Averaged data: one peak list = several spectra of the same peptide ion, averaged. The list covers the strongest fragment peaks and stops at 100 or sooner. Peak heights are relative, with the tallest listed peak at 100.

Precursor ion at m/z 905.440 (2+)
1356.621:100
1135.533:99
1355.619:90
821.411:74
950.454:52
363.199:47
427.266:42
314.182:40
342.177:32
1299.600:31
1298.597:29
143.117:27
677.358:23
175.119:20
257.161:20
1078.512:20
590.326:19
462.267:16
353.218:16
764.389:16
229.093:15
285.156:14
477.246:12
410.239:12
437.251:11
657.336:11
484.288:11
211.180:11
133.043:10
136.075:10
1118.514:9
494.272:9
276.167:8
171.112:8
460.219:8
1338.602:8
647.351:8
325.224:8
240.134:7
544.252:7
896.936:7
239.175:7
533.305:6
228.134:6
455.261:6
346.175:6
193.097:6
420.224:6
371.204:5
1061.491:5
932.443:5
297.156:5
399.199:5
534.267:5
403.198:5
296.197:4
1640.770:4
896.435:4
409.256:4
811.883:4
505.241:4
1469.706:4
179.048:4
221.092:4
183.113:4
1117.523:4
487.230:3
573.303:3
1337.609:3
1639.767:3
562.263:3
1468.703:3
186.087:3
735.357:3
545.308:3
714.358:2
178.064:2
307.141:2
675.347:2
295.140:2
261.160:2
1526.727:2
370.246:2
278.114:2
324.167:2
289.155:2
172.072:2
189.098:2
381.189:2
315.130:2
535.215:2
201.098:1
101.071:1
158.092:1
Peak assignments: y1 +R (175.119); y2 +T (276.167); y3 +S (363.199); y4 +V (462.267); y5 +A (533.305); y6 +G (590.326); y7 +S (677.358); y8 +S (764.389); y9 +G (821.411); y10 +E (950.454); y11 +Q (1078.512); y12 +G (1135.533); y13 +Y (1298.597); y14 +G (1355.619); y15 +I (1468.703); y18 +GGG (1639.767); b2 +GI (171.112); b3 +G (228.134); b4 +G (285.156); b5 +G (342.177); b6 +I (455.261); b8 +GY (675.347); y1-NH3 (158.092); y3-NH3 (346.175); y6-NH3 (573.303); y10-H2O (932.443); y11-NH3 (1061.491); y12-H2O (1117.523); y12-NH3 (1118.514); y14-H2O (1337.609); y14-NH3 (1338.602); b5-H2O (324.167); b6-H2O (437.251); b7-H2O (494.272); b8-H2O (657.336); b9-H2O (714.358); a2 (143.117); a4 (257.161); a5 (314.182); a6 (427.266); a8 (647.351); precursor-H2O++ (896.435); int GGG (172.072); int GQ (186.087); int GY-CO (193.097); int GY (221.092); int GYG (278.114); int GQE (315.130); immonium Q (101.071); immonium Y (136.075); precursor-H2O++ 13C (896.936); y13 13C (1299.600); y14 13C (1356.621); y15 13C (1469.706); y18 13C (1640.770)
Peptide: GIGGGIGYGQEGSSGAVSTR (0.99)
Mods: none
Elemental formula: C74H120N24O29
Theoretical neutral mass: 1808.8653 Da
Matched intensity: 82%
Bond coverage: 18 of 19
Residues the ladder does not order: G1-I2

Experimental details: Origin (species): Homo sapiens. Fragmentation was done with HCD.